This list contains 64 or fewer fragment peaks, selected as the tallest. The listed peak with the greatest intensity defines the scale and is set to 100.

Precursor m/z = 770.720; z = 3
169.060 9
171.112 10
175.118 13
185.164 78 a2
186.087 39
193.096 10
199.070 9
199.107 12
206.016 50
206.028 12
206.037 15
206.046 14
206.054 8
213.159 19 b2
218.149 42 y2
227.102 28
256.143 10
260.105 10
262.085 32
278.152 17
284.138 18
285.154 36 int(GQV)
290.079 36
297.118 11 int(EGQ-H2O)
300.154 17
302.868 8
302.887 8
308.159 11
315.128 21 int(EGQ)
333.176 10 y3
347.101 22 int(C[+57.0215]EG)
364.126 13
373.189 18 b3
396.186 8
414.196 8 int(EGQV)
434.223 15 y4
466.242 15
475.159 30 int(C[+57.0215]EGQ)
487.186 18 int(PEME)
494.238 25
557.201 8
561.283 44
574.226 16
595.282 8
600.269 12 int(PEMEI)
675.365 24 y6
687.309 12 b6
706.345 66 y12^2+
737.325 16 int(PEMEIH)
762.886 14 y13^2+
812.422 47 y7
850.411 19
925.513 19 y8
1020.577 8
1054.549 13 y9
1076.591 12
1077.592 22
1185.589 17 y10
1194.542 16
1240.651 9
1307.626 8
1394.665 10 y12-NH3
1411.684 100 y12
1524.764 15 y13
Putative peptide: LVC[+57.0215]EGQVLPEMEIHLQTDAK (almost certain, 99%)
Mods: carbamidomethylation on C3 | Intensity explained: 53% | Cleavages seen: 13 of 19 | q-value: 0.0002

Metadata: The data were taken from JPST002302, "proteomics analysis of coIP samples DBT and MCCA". The sample originates from Mus musculus. Experimental condition: genotype: wild type; treatment: anti-DBT antibody pull-down. Enzyme used for proteolysis: trypsin. Spectra were recorded on Q Exactive using HCD fragmentation.